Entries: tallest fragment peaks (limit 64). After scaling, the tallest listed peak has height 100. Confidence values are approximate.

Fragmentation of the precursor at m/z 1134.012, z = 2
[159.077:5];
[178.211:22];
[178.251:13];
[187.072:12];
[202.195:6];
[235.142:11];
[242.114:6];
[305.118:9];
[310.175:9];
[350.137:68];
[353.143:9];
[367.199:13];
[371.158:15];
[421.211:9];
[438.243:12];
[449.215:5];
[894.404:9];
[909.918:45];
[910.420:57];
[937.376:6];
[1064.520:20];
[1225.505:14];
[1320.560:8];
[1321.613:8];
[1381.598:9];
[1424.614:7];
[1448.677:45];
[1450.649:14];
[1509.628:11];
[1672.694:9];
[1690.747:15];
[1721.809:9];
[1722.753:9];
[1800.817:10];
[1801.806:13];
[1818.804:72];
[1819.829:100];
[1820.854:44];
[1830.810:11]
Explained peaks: y_2 (310.175), y_3 (367.199), y_4 (438.243), y_8 (894.404), y_10 (1064.520), y_14 (1448.677), y_18 (1818.804), y_18^2 (909.918), b_2 (187.072), b_3 (350.137), y_4-NH3 (421.211), y_18-H2O (1800.817), y_18-NH3 (1801.806), a_2 (159.077), int. PGS (242.114), int. PGSE (371.158), y_18^2+i (910.420)
Leading candidate: GEYVPGSEPTADAVGTFEAGYK + a sodium ion in place of a proton (+21.982 Da) (site open)
ID confidence: low, 40%
Could also be: something else, low, 60%

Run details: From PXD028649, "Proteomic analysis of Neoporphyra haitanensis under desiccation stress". In terms of species, the sample is from Pyropia haitanensis. Conditions of this sample: material: thalli; treatment: desiccation to 5% relative water content. Protease used: trypsin. Recorded with HCD fragmentation (instrument: Orbitrap Fusion Lumos).